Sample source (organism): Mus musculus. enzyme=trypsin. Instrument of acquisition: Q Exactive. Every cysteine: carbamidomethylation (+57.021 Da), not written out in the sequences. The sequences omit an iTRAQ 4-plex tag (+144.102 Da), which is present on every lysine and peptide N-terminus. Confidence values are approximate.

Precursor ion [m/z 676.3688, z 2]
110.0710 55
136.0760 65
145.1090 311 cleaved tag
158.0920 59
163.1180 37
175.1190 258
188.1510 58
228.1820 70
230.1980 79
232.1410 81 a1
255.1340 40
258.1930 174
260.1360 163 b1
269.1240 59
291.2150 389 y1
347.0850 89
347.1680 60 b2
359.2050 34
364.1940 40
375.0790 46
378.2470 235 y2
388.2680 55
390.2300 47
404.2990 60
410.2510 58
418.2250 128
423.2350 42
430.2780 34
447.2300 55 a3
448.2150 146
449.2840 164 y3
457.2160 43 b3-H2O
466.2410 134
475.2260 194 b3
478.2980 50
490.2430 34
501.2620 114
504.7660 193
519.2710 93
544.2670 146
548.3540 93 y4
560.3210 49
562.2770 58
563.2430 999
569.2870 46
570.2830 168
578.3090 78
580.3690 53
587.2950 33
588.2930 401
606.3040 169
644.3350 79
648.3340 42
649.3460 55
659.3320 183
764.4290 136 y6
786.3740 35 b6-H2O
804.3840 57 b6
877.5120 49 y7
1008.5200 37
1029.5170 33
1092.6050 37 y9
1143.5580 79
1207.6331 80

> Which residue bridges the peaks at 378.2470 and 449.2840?
The spacing of 71.0370 matches alanine (A), whose residue mass is 71.0371.

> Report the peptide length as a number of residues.
It has 10 residues.

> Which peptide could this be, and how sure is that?
DSQLSEVASK
Probability correct: 99%